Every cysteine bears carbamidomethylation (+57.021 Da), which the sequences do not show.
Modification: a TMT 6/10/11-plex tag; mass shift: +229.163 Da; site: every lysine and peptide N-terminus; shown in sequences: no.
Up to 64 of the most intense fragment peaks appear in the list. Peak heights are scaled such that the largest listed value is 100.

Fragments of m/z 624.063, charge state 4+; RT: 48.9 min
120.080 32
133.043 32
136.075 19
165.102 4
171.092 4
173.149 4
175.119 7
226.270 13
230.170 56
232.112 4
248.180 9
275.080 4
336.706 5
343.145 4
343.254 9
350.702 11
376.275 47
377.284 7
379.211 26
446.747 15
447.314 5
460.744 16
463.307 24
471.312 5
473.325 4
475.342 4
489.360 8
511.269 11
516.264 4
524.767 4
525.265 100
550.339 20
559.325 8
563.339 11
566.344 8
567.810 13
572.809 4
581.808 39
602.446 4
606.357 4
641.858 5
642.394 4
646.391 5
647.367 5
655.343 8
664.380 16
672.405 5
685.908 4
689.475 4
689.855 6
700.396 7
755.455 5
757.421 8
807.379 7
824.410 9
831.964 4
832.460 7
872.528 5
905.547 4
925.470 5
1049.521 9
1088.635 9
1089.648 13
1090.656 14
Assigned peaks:
- y1+ +K, 376.275
- y2+ +S, 463.307
- y3+ +S, 550.339
- y4+ +N, 664.380
- y5+ +C, 824.410
- b1+ +L, 343.254
- b3+ +YG, 563.339
- b4+ +H, 700.396
- b4++, 350.702
- b5+ +G, 757.421
- b5++, 379.211
- b6++ +Y, 460.744
- b7+ +E, 1049.521
- b7++, 525.265
- b8++ +I, 581.808
- b9++ +F, 655.343
- y5-NH3+, 807.379
- b7-H2O++, 516.264
- a4+, 672.405
- CN internal, 275.080
- imm. F, 120.080
- imm. C(cam), 133.043
- imm. Y, 136.075
- intact tag, 230.170
ID: LYGHGYEIFCVTCNSSK
Probability correct: 0.99
Modified residues: only the fixed ones | Molecular formula: C105[13C]8H171N25[15N]2O32S2 | Source protein: Elongator complex protein 2 (ELP2, Q6IA86) | Residues: 563-579

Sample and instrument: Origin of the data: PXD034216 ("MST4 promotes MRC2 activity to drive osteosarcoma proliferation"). Species sampled: Homo sapiens. Sample conditions: strain: SaOS-2; material: osteosarcoma cells; tmt mix: MST4 overexpression and empty vector control, three replicates each. The proteins had been digested by trypsin. Run on Orbitrap Fusion, fragmented with HCD.